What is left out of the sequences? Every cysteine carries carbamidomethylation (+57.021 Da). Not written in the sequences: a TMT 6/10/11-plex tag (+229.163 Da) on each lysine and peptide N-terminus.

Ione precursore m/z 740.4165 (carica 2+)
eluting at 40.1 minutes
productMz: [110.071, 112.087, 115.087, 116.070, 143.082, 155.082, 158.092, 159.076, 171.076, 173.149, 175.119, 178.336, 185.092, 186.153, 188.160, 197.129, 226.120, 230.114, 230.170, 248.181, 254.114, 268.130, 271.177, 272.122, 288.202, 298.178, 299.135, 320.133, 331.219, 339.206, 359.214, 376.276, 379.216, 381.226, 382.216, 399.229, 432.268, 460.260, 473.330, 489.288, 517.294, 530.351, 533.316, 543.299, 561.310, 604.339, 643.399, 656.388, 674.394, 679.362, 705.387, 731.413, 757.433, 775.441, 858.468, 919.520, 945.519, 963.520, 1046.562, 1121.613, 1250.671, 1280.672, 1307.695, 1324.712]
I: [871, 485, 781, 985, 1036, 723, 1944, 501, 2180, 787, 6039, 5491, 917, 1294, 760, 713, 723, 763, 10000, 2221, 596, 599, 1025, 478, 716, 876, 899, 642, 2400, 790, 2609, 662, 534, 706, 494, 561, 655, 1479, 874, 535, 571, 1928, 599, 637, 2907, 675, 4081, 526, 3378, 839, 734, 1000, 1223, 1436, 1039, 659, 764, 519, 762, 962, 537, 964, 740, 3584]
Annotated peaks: 175.119 = y1; 288.202 = y2; 604.339 = y5; 705.387 = y6; 919.520 = y8; 1121.613 = y10; 359.214 = b1; 460.260 = b2; 561.310 = b3; 674.394 = b4; 775.441 = b5; 963.520 = b7; 158.092 = y1-NH3; 271.177 = y2-NH3; 399.229 = y3-NH3; 543.299 = b3-H2O; 656.388 = b4-H2O; 757.433 = b5-H2O; 858.468 = b6-H2O; 945.519 = b7-H2O; 1046.562 = b8-H2O; 331.219 = a1; 432.268 = a2; 533.316 = a3; 731.413 = precursor-H2O(2+); 112.087 = R-NH3 immonium; 230.170 = intact tag
Proposed sequence: ETTLTTSTQIR (99%)
Modified residues: only the fixed ones
Molecular formula: C59[13C]4H111N16[15N]O23
Precursor error: +2.8 ppm
Matched intensity: 52%
Bond coverage: 9 of 10
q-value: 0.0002
Protein: Titin (TTN, Q8WZ42)
Position in protein: 361-371
Neutral mass: 1478.818 Da
Order not shown by the fragments: T8-Q9

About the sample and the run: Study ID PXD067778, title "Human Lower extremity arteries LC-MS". Sample: Homo sapiens. The sample: material: lower extremity artery. Digestion enzyme: trypsin. Which instrument and fragmentation? TripleTOF 5600 and HCD.